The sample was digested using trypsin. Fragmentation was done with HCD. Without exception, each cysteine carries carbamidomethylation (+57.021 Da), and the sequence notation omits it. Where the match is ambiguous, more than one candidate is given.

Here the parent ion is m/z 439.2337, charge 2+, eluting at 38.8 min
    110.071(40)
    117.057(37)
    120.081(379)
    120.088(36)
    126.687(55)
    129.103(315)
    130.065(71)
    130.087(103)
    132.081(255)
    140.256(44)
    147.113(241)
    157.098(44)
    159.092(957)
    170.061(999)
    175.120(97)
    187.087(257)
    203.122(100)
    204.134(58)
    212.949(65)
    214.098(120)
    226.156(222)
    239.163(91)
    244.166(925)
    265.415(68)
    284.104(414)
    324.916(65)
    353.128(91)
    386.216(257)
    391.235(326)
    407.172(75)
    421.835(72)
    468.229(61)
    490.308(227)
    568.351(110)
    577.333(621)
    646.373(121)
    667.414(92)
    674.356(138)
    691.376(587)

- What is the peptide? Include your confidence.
  WNSVFPK
Probability: 99%

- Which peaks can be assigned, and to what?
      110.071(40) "unknown"
    117.057(37) "unknown"
    120.081(379) "imm(F)"
    120.088(36) "unknown"
    126.687(55) "unknown"
    129.103(315) "y1-H2O"
    130.065(71) "unknown"
    130.087(103) "y1-NH3"
    132.081(255) "unknown"
    140.256(44) "unknown"
    147.113(241) "y1"
    157.098(44) "unknown"
    159.092(957) "imm(W)"
    170.061(999) "unknown"
    175.120(97) "unknown"
    187.087(257) "unknown"
    203.122(100) "unknown"
    204.134(58) "unknown"
    212.949(65) "unknown"
    214.098(120) "unknown"
    226.156(222) "y2-H2O"
    239.163(91) "unknown"
    244.166(925) "y2"
    265.415(68) "unknown"
    284.104(414) "b2-NH3"
    324.916(65) "unknown"
    353.128(91) "unknown"
    386.216(257) "unknown"
    391.235(326) "y3"
    407.172(75) "unknown"
    421.835(72) "unknown"
    468.229(61) "unknown"
    490.308(227) "y4"
    568.351(110) "unknown"
    577.333(621) "y5"
    646.373(121) "unknown"
    667.414(92) "unknown"
    674.356(138) "y6-NH3"
    691.376(587) "y6"

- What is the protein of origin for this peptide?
  Dual E2 ubiquitin-conjugating enzyme/E3 ubiquitin-protein ligase BIRC6 (BIRC6, Q9NR09), residues 706 to 712.

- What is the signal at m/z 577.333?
  The annotation at m/z 577.333 is y5, which stands for the last 5 residues (SVFPK), charge 1+.